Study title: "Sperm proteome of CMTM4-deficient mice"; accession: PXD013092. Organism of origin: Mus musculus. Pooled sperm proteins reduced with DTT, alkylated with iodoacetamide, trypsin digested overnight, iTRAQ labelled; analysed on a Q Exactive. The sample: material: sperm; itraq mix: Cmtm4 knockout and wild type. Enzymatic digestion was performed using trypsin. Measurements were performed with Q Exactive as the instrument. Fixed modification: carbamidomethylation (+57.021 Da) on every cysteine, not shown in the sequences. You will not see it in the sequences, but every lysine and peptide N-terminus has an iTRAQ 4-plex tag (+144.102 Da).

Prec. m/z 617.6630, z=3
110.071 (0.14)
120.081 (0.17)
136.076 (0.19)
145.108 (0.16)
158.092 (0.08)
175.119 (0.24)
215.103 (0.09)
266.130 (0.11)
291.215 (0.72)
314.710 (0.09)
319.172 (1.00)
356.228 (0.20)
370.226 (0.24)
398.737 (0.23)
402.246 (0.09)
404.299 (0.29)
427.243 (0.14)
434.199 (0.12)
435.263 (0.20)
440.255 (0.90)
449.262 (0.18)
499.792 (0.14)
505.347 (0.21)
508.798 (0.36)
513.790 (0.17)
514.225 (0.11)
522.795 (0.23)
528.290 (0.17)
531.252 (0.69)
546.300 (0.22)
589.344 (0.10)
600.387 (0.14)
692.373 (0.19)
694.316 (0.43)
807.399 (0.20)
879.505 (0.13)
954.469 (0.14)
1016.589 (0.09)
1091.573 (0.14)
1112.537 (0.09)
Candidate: KHGQGTFIYPDGSR (very high, 99%)
Chemical formula: C77[13C]6H127N23[15N]2O23 | Theoretical neutral mass: 1849.9679 Da | Precursor error: -0.4 ppm | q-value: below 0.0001 | Observed mass: 1849.967 Da
Peaks accounted for:
* 110.07 = immonium H
* 120.08 = immonium F
* 136.08 = immonium Y
* 145.11 = tag ion
* 158.09 = y1-NH3
* 175.12 = y1
* 266.13 = y5^2
* 319.17 = y3
* 370.23 = b4^2
* 398.74 = b5^2
* 434.20 = y4
* 440.26 = b6-H2O^2
* 449.26 = b6^2
* 513.79 = b7-H2O^2
* 514.23 = y5-NH3
* 522.80 = b7^2
* 531.25 = y5
* 694.32 = y6
* 807.40 = y7
* 879.51 = b6-H2O
* 954.47 = y8
* 1112.54 = y10